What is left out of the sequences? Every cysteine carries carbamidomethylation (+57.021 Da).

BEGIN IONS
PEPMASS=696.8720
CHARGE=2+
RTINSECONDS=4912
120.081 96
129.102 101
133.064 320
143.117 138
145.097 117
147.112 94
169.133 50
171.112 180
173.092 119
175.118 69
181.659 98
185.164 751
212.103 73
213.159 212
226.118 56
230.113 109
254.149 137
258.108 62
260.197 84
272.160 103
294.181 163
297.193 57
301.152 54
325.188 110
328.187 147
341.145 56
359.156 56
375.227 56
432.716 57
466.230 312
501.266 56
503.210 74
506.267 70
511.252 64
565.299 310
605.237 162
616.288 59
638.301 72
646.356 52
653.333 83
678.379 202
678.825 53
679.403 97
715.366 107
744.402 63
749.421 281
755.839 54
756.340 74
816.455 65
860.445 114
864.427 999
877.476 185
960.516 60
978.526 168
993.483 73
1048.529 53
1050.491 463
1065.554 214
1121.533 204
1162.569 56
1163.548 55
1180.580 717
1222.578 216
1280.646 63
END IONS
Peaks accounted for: y1+ = 147.112, y2+ = 294.181, y4+ = 466.230, y5+ = 565.299, y6+ = 678.379, y7+ = 749.421, y8+ = 877.476, y9+ = 978.526, y10+ = 1065.554, y11+ = 1180.580, b2+ = 213.159, b3+ = 328.187, b7+ = 715.366, y1-H2O+ = 129.102, y8-NH3+ = 860.445, y9-H2O+ = 960.516, y10-NH3+ = 1048.529, y11-H2O+ = 1162.569, y11-NH3+ = 1163.548, a2+ = 185.164, int. TQ-H2O = 212.103, int. TQ = 230.113, int. TQA = 301.152, imm(F) = 120.081
Sequence: LVDSTQAIVGDFK (confident)
PTMs: none; Calculated monoisotopic mass: 1391.7296 Da; Mass error: -0.1 ppm; Share of listed intensity explained: 48%; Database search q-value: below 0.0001; From protein: Mce-family protein Mce1F (mce1F, L0T2W6); Location: 176-188; Measured neutral mass: 1391.729 Da; Stretches of unproven order: L1-V2, G10-D11
Apparently also in the isolation window: VATAGEPNFMDLK [z=2] - b2+ = 171.112, y2+ = 260.197, b3+ = 272.160, y4+ = 506.267, y5+ = 653.333, y7+ = 864.427, y9+ = 1050.491, y10+ = 1121.533, y11+ = 1222.578

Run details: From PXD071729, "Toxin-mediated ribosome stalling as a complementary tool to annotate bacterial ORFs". organism=Mycobacterium tuberculosis H37Rv. Digest: trypsin. The instrument in this experiment was Orbitrap Eclipse.